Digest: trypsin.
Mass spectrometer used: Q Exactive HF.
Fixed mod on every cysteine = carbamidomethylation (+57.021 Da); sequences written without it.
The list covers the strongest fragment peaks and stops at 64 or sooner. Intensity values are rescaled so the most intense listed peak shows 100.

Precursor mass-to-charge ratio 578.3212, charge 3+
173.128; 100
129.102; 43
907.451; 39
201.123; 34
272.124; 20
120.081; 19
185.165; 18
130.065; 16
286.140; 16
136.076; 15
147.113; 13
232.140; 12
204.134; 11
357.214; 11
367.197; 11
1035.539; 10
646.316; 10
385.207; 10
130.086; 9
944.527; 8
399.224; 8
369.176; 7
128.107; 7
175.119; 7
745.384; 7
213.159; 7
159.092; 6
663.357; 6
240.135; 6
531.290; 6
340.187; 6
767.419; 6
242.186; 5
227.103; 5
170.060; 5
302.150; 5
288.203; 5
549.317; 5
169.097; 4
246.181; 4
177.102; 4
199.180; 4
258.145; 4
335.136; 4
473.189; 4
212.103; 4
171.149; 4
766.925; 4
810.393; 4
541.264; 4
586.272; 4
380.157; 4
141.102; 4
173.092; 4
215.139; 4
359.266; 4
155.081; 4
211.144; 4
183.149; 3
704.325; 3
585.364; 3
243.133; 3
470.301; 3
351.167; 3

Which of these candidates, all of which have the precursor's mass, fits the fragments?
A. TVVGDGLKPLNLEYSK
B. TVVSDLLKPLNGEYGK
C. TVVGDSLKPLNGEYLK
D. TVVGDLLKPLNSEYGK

D, sequence TVVGDLLKPLNSEYGK. b and y ions matched to peaks: 4 for A, 5 for B, 4 for C and 9 for D.

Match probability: 0.98
Annotation: 147.113 -> y1; 204.134 -> y2; 367.197 -> y3; 810.393 -> y7; 907.451 -> y8; 1035.539 -> y9; 766.925 -> y14++; 201.123 -> b2; 357.214 -> b4; 129.102 -> y1-H2O; 130.086 -> y1-NH3; 173.128 -> a2; 183.149 -> internal PL-CO; 211.144 -> internal PL; 242.186 -> internal LK; 272.124 -> internal VGD; 286.140 -> internal GDL; 385.207 -> internal VGDL; 399.224 -> internal GDLL; 541.264 -> internal PLNSE; 704.325 -> internal PLNSEY; 136.076 -> Y immonium